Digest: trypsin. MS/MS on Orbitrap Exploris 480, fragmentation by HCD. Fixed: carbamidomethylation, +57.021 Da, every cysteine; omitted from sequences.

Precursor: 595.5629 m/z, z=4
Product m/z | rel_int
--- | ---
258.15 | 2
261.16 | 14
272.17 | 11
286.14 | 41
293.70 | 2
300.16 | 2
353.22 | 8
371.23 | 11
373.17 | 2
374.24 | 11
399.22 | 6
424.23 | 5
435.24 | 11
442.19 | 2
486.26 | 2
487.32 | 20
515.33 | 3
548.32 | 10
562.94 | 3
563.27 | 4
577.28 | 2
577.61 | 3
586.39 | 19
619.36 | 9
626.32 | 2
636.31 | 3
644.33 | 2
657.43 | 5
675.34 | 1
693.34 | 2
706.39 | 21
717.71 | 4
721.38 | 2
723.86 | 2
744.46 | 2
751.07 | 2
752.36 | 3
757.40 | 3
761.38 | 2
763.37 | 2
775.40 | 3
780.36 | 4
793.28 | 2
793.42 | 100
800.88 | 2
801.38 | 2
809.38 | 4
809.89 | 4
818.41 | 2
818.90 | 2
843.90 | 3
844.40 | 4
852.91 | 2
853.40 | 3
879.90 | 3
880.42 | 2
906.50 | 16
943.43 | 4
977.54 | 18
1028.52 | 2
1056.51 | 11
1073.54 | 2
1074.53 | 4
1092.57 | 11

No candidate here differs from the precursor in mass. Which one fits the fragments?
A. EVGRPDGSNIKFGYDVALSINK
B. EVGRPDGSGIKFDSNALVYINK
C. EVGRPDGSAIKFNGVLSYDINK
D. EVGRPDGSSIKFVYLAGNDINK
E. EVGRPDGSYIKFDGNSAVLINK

EVGRPDGSYIKFDGNSAVLINK, labeled E.

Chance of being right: 99%
Fragment annotation: 261.16 is y2, 374.24 is y3, 487.32 is y4, 586.39 is y5, 293.70 is y5 2+, 657.43 is y6, 744.46 is y7, 717.71 is y20 3+, 286.14 is b3, 1074.53 is b10, 675.34 is b12 2+, 761.38 is b14 2+, 424.23 is b4-H2O, 636.31 is b6-H2O, 693.34 is b7-H2O, 780.36 is b8-H2O, 943.43 is b9-H2O, 1056.51 is b10-H2O, 723.86 is b13-H2O 2+, 752.36 is b14-H2O 2+, 809.38 is b15-H2O 2+, 809.89 is b15-NH3 2+, 852.91 is b16-H2O 2+, 853.40 is b16-NH3 2+, 258.15 is a3, 371.23 is int SAVL
Probable co-eluting peptide: VDAISSALYPR, charge 2, m/z 596.32; its peaks: 272.17 is y2, 399.22 is b4, 435.24 is y3, 486.26 is b5, 548.32 is y4, 619.36 is y5, 644.33 is b7, 706.39 is y6, 793.42 is y7, 906.50 is y8, 977.54 is y9, 1092.57 is y10